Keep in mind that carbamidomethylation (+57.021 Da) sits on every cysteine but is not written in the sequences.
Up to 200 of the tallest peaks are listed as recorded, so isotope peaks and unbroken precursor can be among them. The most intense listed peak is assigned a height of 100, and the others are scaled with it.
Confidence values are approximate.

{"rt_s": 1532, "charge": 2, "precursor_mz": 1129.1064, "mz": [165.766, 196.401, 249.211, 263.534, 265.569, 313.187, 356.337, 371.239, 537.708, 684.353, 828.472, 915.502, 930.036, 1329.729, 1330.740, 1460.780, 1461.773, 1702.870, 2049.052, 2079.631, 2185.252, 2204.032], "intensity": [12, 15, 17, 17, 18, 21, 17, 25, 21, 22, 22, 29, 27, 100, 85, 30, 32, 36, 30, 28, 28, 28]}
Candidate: LPSKEELMGMLLSVWTAPVR
ID confidence: 90%
Other contenders: none
Molecular formula: C102H169N25O28S2
Intensity explained: 55%
Backbone bonds with an ion: 6 of 19
Protein: Large ribosomal subunit protein uL10 (rplJ, A0A2T6TRX1)
Protein's organism: Helicobacter pylori
Precursor neutral mass: 2256.198 Da
Order not fixed by the main ion series: L1-E6, G9-L12, V14-A17, P18-R20
Fragment ions:
- y3 +PVR, 371.239
- y7, 828.472
- y8 +S, 915.502
- y12, 1329.729
- y13 +M, 1460.780
- b6, 684.353
- internal PSK, 313.187
- y12 iso1, 1330.740
- y13 iso1, 1461.773

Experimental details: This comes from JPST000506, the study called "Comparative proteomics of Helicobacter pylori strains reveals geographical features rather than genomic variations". Recorded for this sample: organism: Helicobacter pylori. Digestion of the proteins employed trypsin.